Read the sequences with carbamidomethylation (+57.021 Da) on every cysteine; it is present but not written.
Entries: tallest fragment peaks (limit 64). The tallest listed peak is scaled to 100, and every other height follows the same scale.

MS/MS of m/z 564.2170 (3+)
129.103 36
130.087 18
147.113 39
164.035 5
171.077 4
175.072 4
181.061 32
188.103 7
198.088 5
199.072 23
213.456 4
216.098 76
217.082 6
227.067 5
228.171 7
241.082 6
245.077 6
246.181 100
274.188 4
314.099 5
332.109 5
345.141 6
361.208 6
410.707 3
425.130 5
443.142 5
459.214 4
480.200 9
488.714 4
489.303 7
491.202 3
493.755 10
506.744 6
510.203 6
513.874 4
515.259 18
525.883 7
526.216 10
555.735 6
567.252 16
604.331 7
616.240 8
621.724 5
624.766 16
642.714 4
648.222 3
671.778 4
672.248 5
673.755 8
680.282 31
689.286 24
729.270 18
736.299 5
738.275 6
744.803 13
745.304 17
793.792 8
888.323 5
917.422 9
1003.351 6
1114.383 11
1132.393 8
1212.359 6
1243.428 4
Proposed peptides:
  SQEDSEDS[+79.9663]EDKDVK (75%)
  SQEDS[+79.9663]EDSEDKDVK (20%)
Positional isomers that this scan does not fully resolve.
From protein: Nuclear ubiquitous casein and cyclin-dependent kinase substrate 1 (NUCKS1, Q9H1E3); Species: Homo sapiens; Neutral mass: 1689.629 Da
What each peak is (best match):
y1-H2O+	129.103
y1-NH3+	130.087
y1+	147.113
a2+	188.103
b2-H2O+	198.088
b2-NH3+	199.072
b2+	216.098
int. SE	217.082
int. ED-H2O	227.067
y2-H2O+	228.171
int. ED	245.077
y2+	246.181
int. EDS-H2O	314.099
int. EDS	332.109
b3+	345.141
y3+	361.208
b4-NH3+	443.142
y8-H3PO4++	459.214
y4+	489.303
y10-H3PO4++	567.252
y5+	604.331
y10++	616.240
y11-H3PO4++	624.766
y11++	673.755
y12-H3PO4++	689.286
y12-H2O++	729.270
y12++	738.275
y13-NH3++	793.792
y8-H3PO4+	917.422

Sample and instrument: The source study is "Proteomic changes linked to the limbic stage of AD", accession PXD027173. The sample was prepared from Homo sapiens. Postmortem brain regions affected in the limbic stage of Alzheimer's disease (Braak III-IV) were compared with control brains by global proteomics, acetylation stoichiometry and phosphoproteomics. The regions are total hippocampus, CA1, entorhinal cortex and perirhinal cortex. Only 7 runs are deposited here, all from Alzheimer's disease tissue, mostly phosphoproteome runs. Recorded for this sample: material: brain tissue, entorhinal cortex; clinical group: Alzheimer's disease (Braak stage III-IV); extract: Fe(III)-IMAC phosphopeptide enrichment. The proteins had been digested by trypsin. Data were collected with HCD fragmentation on Q Exactive HF.